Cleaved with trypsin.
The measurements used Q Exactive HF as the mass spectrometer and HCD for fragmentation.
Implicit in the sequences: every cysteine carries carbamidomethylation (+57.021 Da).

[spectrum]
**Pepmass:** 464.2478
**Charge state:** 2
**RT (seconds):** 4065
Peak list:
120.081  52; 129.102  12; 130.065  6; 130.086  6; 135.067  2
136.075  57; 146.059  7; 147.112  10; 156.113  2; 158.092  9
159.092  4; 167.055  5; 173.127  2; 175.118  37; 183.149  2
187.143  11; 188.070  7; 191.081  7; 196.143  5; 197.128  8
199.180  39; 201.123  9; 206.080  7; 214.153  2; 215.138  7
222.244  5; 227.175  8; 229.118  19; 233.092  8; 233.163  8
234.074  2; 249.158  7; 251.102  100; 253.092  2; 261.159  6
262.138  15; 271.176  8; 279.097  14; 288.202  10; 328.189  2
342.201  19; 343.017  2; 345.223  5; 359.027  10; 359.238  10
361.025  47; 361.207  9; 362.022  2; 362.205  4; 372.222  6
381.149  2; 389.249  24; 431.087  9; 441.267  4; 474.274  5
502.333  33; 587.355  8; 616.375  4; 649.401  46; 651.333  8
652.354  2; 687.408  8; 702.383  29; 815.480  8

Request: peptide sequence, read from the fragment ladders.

Precursor: m/z 464.2478; charge: 2+; neutral mass: 926.481 Da.

The y ions, taken from the C-terminus, build up from water plus a proton (19.018):
y1 175.118: +156.100 = R
y2 288.202: +113.084 = L/I
y3 389.249: +101.047 = T
y4 502.333: +113.084 = L/I
y5 649.401: +147.068 = F
Going from the last y ion to the whole peptide (MH+): 278.09 = possibly D + Y, or M + M(+15.99)

From these steps alone: {278.09}FLTLR. L = Leu or Ile.

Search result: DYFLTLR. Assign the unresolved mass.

Gap 278.09 -> DY (278.090)
Its calculated mass is 926.486 Da, and the precursor gives 926.481.

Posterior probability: 99%
Peak identities: [(251.102, "a2"), (136.075, "imm(Y)"), (120.081, "imm(F)"), (649.401, "y5"), (175.118, "y1"), (502.333, "y4"), (389.249, "y3"), (279.097, "b2"), (187.143, "internal LT-CO"), (288.202, "y2"), (158.092, "y1-NH3"), (197.128, "internal LT-H2O"), (233.163, "internal FL-CO"), (271.176, "y2-NH3"), (215.138, "internal LT"), (261.159, "internal FL"), (372.222, "y3-NH3"), (362.205, "internal FLT")]